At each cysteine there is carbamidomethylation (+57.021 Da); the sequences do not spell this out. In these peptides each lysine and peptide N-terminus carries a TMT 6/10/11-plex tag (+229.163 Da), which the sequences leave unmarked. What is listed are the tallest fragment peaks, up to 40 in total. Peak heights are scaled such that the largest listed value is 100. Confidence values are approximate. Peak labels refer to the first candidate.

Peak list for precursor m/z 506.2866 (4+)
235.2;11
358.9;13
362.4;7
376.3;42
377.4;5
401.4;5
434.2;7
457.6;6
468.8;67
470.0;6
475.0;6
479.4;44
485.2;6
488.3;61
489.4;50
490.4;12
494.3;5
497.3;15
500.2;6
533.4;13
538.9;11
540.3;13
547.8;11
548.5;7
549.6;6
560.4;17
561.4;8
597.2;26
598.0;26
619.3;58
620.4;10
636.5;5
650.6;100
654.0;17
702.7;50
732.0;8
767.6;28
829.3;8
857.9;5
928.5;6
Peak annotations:
376.3  y1
489.4  y2
560.4  y3
362.4  y4++
479.4  y6++
547.8  y7++
597.2  y8++
654.0  y9++
702.7  y10++
468.8  y10+++
488.3  b2
619.3  b3
358.9  b4++
928.5  b6
533.4  b7++
650.6  b9++
732.0  b10++
767.6  b11++
377.4  y1 iso1
490.4  y2 iso1
561.4  y3 iso1
620.4  b3 iso1
Likeliest peptide: EEMPIVHPHYAIK
Confidence in the match: near certain
PTMs: only the fixed ones
Chemical formula: C88[13C]8H150N20[15N]2O23S
Theoretical neutral mass: 2021.1174 Da
Mass error: -0.1 ppm
Intensity explained: 81%
Bonds covered: 10 of 12
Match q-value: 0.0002
Protein match: ornithine decarboxylase (PAPYR_3205, A0ABQ8UN30)
Residues: 59-71
Neutral mass: 2021.117 Da
Order not fixed by the main ion series: E1-E2, P8-H9

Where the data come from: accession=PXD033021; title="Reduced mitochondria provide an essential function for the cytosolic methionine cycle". The sample under study is from Paratrimastix pyriformis. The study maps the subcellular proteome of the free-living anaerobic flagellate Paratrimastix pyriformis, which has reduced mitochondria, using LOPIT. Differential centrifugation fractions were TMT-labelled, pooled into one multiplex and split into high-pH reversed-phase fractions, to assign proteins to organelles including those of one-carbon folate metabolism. The sample: material: cells; tmt channels: differential centrifugation subcellular fractions (LOPIT). Cleavage enzyme: trypsin. Peptides were fragmented with CID and the spectra were recorded on Orbitrap Fusion. The fragment scans are low resolution (about ±0.5 m/z).